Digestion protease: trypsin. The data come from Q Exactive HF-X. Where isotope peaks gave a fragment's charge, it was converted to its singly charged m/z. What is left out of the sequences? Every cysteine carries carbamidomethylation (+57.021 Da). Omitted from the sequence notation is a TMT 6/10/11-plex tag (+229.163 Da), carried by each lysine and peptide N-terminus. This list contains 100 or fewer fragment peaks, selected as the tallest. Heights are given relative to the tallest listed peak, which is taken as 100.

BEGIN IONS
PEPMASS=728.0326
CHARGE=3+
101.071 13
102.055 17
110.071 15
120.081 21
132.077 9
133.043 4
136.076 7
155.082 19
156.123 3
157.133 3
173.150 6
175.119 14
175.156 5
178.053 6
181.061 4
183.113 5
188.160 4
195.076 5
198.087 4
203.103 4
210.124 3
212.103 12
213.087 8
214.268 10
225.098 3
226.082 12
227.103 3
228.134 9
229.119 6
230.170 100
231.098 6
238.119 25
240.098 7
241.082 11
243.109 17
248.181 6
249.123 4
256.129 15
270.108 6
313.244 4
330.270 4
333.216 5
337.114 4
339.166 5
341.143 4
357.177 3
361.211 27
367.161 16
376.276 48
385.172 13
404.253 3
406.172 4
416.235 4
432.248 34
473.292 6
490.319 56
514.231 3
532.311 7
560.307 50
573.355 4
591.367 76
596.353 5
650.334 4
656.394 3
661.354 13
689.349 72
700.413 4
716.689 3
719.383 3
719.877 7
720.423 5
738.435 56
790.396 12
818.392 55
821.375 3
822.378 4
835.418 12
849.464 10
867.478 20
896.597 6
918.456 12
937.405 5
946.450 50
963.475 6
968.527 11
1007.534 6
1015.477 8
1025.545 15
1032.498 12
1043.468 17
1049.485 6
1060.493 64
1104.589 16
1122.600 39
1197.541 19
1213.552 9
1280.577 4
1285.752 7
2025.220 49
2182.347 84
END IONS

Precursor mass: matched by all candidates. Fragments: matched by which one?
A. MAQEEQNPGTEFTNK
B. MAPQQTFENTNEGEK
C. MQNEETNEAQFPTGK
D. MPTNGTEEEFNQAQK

Best fit: A
Matched b and y ion counts: 15 for A, 3 for B, 4 for C and 2 for D.

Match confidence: high
Fragment annotation: 376.276 -> y1, 490.319 -> y2, 591.367 -> y3, 738.435 -> y4, 867.478 -> y5, 968.527 -> y6, 1025.545 -> y7, 1122.600 -> y8, 361.211 -> b1, 432.248 -> b2, 560.307 -> b3, 689.349 -> b4, 818.392 -> b5, 946.450 -> b6, 1060.493 -> b7, 473.292 -> y2-NH3, 573.355 -> y3-H2O, 720.423 -> y4-H2O, 849.464 -> y5-H2O, 1007.534 -> y7-H2O, 1104.589 -> y8-H2O, 1043.468 -> b7-NH3, 1197.541 -> b9-NH3, 333.216 -> a1, 404.253 -> a2, 532.311 -> a3, 661.354 -> a4, 790.396 -> a5, 918.456 -> a6, 1032.498 -> a7, 155.082 -> int PG, 203.103 -> int TE-CO, 212.103 -> int NP, 213.087 -> int TE-H2O, 231.098 -> int TE, 238.119 -> int PGT-H2O, 243.109 -> int QN, 249.123 -> int FT, 256.129 -> int PGT, 385.172 -> int PGTE, 101.071 -> immonium Q, 102.055 -> immonium E, 120.081 -> immonium F, 230.170 -> intact tag